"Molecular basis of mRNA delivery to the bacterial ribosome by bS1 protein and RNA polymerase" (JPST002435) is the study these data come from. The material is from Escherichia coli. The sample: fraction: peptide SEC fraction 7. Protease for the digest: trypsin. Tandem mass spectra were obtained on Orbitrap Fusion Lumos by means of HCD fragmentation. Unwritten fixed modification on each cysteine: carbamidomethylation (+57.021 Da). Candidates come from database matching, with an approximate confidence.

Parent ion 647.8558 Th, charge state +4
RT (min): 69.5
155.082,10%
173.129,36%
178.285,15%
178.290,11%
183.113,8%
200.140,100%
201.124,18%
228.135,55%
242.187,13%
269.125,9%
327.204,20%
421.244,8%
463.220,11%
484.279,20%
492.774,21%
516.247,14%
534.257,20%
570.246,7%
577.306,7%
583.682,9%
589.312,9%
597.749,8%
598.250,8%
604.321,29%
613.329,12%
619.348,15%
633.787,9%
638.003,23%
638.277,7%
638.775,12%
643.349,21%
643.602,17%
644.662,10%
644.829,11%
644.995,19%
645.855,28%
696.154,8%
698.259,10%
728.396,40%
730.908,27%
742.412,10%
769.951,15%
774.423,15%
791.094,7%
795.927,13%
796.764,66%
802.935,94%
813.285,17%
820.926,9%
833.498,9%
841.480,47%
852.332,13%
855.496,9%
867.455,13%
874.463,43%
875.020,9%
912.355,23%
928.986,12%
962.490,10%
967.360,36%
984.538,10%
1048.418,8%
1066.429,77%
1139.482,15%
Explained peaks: none made
Suggested sequence: no reliable match
Precursor neutral mass: 2587.394 Da